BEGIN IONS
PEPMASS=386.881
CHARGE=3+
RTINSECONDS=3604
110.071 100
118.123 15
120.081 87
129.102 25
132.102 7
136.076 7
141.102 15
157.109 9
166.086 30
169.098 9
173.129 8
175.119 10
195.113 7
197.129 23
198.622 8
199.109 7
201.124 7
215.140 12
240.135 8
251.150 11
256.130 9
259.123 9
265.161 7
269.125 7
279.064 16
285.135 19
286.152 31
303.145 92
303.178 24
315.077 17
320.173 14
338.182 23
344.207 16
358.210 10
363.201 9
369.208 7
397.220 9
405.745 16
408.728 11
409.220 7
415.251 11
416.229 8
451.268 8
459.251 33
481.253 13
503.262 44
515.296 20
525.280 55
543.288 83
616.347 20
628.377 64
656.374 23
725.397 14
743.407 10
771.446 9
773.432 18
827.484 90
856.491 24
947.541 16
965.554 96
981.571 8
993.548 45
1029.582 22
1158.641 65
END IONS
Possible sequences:
  REKELSIHF (99%)
Chemical formula: C52H83N15O15 | Backbone bonds with an ion: 6 of 8 | Measured neutral mass: 1157.621 Da
Peak assignments: imm H 110.071, imm F 120.081, y1+ 166.086, internal-LS-CO 173.129, b3-H2O++ 198.622, internal-LS 201.124, internal-IH 251.150, b2-NH3+ 269.125, y2-H2O+ 285.135, b2+ 286.152, y2+ 303.145, b5-NH3++ 320.173, internal-SIH 338.182, b6-H2O++ 363.201, b3-NH3+ 397.220, y3+ 416.229, internal-LSIH 451.268, y4+ 503.262, a4+ 515.296, b4-H2O+ 525.280, b4+ 543.288, y5+ 616.347, a5+ 628.377, b5+ 656.374, b6-H2O+ 725.397, b6+ 743.407, b7+ 856.491, a8+ 965.554, b8+ 993.548

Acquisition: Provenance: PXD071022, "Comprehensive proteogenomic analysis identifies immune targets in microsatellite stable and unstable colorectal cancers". This sample is of Homo sapiens origin. The sample: material: primary tumor tissue (colon); clinical group: colorectal adenocarcinoma; extract: HLA class I peptides (W6/32 immunoprecipitation). The peptides were measured without protease digestion. Instrument of acquisition: Orbitrap Ascend.